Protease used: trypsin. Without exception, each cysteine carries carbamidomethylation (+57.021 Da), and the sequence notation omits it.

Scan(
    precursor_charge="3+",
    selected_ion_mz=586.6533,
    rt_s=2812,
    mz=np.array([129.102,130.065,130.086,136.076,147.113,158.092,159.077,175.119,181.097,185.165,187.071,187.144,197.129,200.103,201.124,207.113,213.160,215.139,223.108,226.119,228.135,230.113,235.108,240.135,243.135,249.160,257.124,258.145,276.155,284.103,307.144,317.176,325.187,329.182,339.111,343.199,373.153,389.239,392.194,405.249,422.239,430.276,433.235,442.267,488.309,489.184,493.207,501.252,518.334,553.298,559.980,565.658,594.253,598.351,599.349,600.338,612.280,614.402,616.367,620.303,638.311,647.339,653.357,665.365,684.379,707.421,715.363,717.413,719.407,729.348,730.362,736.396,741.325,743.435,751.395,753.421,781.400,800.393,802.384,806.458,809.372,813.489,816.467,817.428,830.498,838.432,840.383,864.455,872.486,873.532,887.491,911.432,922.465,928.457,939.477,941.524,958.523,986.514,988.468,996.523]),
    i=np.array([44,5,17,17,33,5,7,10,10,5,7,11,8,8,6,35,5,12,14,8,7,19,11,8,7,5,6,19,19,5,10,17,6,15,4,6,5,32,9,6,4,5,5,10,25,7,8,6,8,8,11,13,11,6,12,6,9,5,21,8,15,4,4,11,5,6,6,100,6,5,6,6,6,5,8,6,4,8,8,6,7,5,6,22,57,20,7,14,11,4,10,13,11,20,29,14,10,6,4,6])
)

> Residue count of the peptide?
The peptide has 15 residues.

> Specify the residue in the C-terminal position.
Lysine (K)

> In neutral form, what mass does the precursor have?
(m/z − 1.00728) × 3 = 1756.938 Da.

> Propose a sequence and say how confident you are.
M[Oxidation]PQKLDAQLTQVLEK (0.99)

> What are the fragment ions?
{"y1-18": 129.102, "y1-17": 130.086, "y1": 147.113, "b2-64": 181.097, "y2-18": 258.145, "y2": 276.155, "QLT-18 internal": 325.187, "TQV internal": 329.182, "QLT internal": 343.199, "b3": 373.153, "y3": 389.239, "LTQV internal": 442.267, "y4": 488.309, "b4": 501.252, "y5-18": 598.351, "y5": 616.367, "PQKLDA internal": 653.357, "b6-64": 665.365, "y6": 717.413, "b7-64": 736.396, "b7": 800.393, "y7": 830.498, "b8-64": 864.455, "b8-17": 911.432, "b8": 928.457, "y8-17": 941.524}
Apparently also in the isolation window: IYKIPDGKPENQFAFTGECK [z=4] - y2 307.144, b3 405.249, y4 493.207, b4 518.334, y5 594.253, y6 741.325